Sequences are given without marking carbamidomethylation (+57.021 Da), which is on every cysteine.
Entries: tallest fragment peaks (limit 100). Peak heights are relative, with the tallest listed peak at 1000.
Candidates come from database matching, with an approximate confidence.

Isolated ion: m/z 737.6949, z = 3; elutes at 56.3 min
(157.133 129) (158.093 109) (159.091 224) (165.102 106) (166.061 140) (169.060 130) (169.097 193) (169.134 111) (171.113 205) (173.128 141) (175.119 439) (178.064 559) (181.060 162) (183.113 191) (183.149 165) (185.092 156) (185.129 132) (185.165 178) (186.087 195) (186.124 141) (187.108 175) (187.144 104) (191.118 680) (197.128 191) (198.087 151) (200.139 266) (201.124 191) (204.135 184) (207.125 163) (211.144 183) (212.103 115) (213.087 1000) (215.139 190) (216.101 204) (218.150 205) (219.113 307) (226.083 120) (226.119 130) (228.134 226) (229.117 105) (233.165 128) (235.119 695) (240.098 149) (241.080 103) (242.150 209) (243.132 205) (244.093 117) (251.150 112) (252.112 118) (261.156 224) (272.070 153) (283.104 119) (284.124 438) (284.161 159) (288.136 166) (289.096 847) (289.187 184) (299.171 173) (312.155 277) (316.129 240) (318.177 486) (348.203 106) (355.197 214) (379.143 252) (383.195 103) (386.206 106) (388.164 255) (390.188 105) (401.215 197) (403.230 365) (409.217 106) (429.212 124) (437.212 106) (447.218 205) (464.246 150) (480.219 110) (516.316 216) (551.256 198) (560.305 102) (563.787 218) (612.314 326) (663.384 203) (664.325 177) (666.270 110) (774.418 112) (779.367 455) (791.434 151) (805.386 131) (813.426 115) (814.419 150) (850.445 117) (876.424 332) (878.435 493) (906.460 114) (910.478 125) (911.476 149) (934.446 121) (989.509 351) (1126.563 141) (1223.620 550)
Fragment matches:
y2	204.135
y3	261.156
y4	318.177
y5	447.218
y6	560.305
y8	805.386
y9	876.424
y10	989.509
y11	1126.563
y11++	563.787
y12	1223.620
y12++	612.314
b2	219.113
b3	379.143
y2-H2O	186.124
y2-NH3	187.108
y5-H2O	429.212
a2	191.118
int. EGG-H2O	226.083
int. EGG	244.093
int. APD	284.124
int. QVA	299.171
int. PDV	312.155
int. PHL	348.203
int. VAPD	383.195
int. CQV	388.164
int. PHLANM	664.325
Best match: AFCQVAPDVPHLANMLEGGGK, 99%
PTMs: only the fixed ones | Molecular formula: C96H151N27O29S2 | Calculated mass: 2210.0612 Da | Mass error: +0.7 ppm | Intensity explained: 31% | Order taken from the database: A1-F2, Q4-V9, N14-M15, G20-K21

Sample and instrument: Digested with trypsin. Fragmentation by HCD.